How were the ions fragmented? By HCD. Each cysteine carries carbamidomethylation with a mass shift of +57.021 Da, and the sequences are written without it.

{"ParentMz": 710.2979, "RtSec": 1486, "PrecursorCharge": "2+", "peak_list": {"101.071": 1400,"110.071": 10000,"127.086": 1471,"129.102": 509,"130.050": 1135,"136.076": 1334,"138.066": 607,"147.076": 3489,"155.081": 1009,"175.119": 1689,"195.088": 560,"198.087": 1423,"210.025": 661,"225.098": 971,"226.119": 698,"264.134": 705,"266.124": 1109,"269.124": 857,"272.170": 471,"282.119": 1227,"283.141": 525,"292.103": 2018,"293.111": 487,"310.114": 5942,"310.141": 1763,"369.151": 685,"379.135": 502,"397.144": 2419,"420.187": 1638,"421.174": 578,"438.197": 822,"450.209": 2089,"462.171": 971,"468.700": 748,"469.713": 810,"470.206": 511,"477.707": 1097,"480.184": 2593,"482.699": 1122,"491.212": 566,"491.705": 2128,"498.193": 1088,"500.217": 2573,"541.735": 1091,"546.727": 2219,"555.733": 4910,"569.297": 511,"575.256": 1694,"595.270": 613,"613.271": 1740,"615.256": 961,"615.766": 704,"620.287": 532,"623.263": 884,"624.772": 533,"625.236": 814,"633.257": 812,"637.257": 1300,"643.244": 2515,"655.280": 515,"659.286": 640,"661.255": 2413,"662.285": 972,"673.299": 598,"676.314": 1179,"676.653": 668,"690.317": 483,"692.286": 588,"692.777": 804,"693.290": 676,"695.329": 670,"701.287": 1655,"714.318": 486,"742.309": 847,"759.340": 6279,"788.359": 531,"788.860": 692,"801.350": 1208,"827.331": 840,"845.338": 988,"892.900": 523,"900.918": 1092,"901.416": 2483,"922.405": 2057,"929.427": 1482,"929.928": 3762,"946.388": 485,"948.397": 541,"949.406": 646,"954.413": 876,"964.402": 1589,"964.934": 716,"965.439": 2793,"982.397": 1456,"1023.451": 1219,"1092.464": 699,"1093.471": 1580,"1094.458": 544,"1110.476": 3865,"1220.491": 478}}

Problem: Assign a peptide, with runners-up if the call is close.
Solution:
- DGHSTYPSHQYQ (99%)

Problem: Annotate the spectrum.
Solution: immonium H 110.07, y6 759.34, b3 310.11, b10 2+ 555.73, y1 147.08, b5-H2O 480.18, b6-H2O 643.24, b4 397.14, b6 661.26, b10-H2O 2+ 546.73, b9 2+ 491.71, internal PSHQ 450.21, y7 922.41, b3-H2O 292.10, y2 310.14, internal PSHQY 613.27, y4 575.26, precursor-H2O 2+ 701.29, y3-H2O 420.19, b9 982.40, immonium Q 101.07, immonium Y 136.08, b11 2+ 637.26, a3 282.12, y8 1023.45, y1-NH3 130.05, b9-H2O 2+ 482.70, internal HQ 266.12, b5 498.19, b8 845.34, y5 662.29, internal HS 225.10, y6-NH3 742.31, b8-H2O 827.33, y3 438.20, a6 633.26, y10-NH3 2+ 615.77, a4 369.15, y3-NH3 421.17, internal GH 195.09, b4-H2O 379.14, y2-NH3 293.11

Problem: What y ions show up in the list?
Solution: y1, y2, y3, y4, y5, y6, y7 and y8.

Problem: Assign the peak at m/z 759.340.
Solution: m/z: 759.340 | Ion: y6 | Description: the last 6 residues (PSHQYQ), charge 1+

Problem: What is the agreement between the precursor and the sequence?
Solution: Theoretical m/z = 710.2998, thus error = -2.7 ppm.